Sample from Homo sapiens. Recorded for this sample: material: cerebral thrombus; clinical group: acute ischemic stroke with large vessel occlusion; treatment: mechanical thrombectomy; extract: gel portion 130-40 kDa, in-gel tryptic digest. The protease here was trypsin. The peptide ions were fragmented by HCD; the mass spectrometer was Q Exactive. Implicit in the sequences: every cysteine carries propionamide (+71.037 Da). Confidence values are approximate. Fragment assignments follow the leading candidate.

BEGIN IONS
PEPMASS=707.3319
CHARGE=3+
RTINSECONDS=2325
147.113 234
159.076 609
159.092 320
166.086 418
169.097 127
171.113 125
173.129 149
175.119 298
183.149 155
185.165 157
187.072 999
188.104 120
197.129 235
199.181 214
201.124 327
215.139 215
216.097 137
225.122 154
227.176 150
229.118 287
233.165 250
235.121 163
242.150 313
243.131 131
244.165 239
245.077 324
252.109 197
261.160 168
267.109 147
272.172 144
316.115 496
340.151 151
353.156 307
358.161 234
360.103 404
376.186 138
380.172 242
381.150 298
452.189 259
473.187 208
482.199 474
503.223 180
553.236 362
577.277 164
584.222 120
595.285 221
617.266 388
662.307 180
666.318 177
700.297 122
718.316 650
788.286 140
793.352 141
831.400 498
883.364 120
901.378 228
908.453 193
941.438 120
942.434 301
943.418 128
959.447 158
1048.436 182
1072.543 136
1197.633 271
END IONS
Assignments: 159.076 is a2, 166.086 is y1, 187.072 is b2, 216.097 is TGG internal, 252.109 is GGH internal, 316.115 is b3, 340.151 is ELD-H2O internal, 353.156 is TGGH internal, 358.161 is ELD internal, 360.103 is DED internal, 376.186 is DLF internal, 381.150 is GGHE internal, 473.187 is LDED internal, 503.223 is y4, 617.266 is y6, 700.297 is y7-H2O, 718.316 is y7, 788.286 is b7, 831.400 is y8, 883.364 is b8-H2O, 901.378 is b8, 941.438 is y9-H2O, 942.434 is b17^2+, 959.447 is y9, 1048.436 is b9, 1072.543 is y10
Leading candidate: GEELDEDLFLQLTGGHEAF
Match confidence: confident, 99%
Other possibilities: nothing close
Calculated mass: 2118.9746 Da
Intensity explained: 49%
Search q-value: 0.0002
Measured neutral mass: 2118.974 Da